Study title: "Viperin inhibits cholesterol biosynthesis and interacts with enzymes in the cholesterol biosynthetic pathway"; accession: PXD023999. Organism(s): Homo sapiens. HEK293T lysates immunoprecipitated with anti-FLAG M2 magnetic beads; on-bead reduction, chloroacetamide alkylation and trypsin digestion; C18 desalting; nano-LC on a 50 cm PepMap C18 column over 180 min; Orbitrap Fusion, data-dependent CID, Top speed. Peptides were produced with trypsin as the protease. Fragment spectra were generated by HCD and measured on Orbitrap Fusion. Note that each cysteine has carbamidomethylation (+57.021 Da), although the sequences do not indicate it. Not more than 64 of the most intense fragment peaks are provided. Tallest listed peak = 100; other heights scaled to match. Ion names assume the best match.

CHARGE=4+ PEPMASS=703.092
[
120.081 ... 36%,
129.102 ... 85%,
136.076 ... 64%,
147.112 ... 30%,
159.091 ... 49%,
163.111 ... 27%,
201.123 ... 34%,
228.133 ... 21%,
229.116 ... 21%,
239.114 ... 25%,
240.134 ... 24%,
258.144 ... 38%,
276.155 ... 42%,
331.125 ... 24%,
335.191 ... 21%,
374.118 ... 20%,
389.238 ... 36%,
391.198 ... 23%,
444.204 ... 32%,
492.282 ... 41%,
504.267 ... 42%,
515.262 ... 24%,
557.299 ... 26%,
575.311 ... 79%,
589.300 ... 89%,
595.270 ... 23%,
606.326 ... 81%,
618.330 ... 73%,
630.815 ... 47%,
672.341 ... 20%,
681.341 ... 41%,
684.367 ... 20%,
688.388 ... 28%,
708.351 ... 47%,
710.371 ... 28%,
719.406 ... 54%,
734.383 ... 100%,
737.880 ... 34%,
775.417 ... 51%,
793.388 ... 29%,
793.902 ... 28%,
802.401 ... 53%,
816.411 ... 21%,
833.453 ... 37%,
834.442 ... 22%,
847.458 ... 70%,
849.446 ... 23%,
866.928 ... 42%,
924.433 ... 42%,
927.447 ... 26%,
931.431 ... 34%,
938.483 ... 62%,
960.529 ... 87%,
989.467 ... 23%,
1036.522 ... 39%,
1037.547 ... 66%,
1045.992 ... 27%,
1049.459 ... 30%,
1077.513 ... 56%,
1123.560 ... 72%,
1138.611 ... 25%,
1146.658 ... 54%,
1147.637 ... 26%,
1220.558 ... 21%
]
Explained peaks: 589.30 (b5-NH3+); 129.10 (y1-H2O+); 606.33 (b5+); 575.31 (y5+); 1123.56 (y10+); 136.08 (Imm-Y); 1077.51 (b9+); 719.41 (b6+); 802.40 (y14++); 775.42 (y7+); 630.82 (y11++); 276.16 (y2+); 924.43 (y16++); 866.93 (y15++); 504.27 (y4+); 681.34 (y12++); 492.28 (b4+); 258.14 (y2-H2O+); 833.45 (b7+); 389.24 (y3+); 737.88 (y13++); 201.12 (int. SI); 147.11 (y1+); 793.39 (y14-H2O++); 688.39 (y6+); 793.90 (y14-NH3++); 1045.99 (y18++); 557.30 (y5-H2O+); 239.11 (int. TH); 515.26 (int. LTHY); 391.20 (int. IYN); 595.27 (b10-NH3++); 816.41 (b7-NH3+); 228.13 (int. NL); 229.12 (int. DI); 374.12 (int. EDE); 672.34 (y12-H2O++)
Best hit: KSIYNLNEDEELTHYGQSLADIEK
Confidence: 99%
PTMs: none | Elemental formula: C122H189N31O45 | Backbone bonds with an ion: 18 of 23 | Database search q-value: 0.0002 | From protein: Nucleolar protein 14 (NOP14, P78316) | Taxon: Homo sapiens | Precursor neutral mass: 2808.339 Da | Residues the ladder does not order: K1-Y4, Y15-Q17